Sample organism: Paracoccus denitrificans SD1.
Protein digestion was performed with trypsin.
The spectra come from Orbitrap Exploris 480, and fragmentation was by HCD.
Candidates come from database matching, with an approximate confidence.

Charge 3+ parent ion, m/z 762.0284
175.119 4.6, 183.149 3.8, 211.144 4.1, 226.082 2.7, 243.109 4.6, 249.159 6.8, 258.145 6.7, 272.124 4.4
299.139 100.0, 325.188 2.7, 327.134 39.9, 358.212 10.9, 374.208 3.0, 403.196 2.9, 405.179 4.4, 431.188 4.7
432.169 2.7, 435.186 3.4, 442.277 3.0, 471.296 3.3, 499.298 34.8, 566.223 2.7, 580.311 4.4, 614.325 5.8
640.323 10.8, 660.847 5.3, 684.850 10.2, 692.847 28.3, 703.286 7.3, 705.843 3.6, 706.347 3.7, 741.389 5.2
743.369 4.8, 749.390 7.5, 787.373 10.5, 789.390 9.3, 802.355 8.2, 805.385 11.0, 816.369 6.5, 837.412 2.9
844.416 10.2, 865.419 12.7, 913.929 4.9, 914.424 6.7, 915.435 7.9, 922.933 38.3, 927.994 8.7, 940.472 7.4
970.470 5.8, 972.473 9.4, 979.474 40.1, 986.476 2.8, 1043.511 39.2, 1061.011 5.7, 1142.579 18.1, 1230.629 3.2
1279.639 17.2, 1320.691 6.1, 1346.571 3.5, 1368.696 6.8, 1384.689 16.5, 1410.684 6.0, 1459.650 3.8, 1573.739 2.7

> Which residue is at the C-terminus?
Arginine (R)

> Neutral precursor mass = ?
(m/z − 1.00728) × 3 = 2283.063 Da.

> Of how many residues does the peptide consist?
20 residues long.

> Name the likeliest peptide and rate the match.
YYLN(deam)GVYMHVAQTEDGPGLR, near certain, 99%

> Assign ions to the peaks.
299.139 -> a2; 979.474 -> y18^2+; 327.134 -> b2; 1043.511 -> y10; 922.933 -> y17^2+; 499.298 -> y5; 1142.579 -> y11; 1279.639 -> y12; 865.419 -> y16^2+; 640.323 -> y12^2+; 787.373 -> y14^2+; 844.416 -> y8; 972.473 -> y9; 914.424 -> y17-NH3^2+; 1410.684 -> y13; 614.325 -> y6; 970.470 -> y18-H2O^2+; 1061.011 -> y19^2+; 913.929 -> y17-H2O^2+; 743.369 -> y7; 175.119 -> y1; 272.124 -> internal N(deam)GV; 706.347 -> y13^2+ iso1; 705.843 -> y13^2+; 435.186 -> internal N(deam)GVY; 442.277 -> y4; 1573.739 -> y14; 325.188 -> internal GPGL; 432.169 -> internal YMH

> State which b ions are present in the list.
b2.

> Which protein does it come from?
Beta sliding clamp (Pden_2834, A1B5X4), residues 154 to 173.

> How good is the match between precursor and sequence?
Error +0.2 ppm vs. calculated m/z 762.0283.

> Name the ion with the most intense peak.
m/z 299.139 is a2: the first 2 residues (YY), charge 1+, minus CO.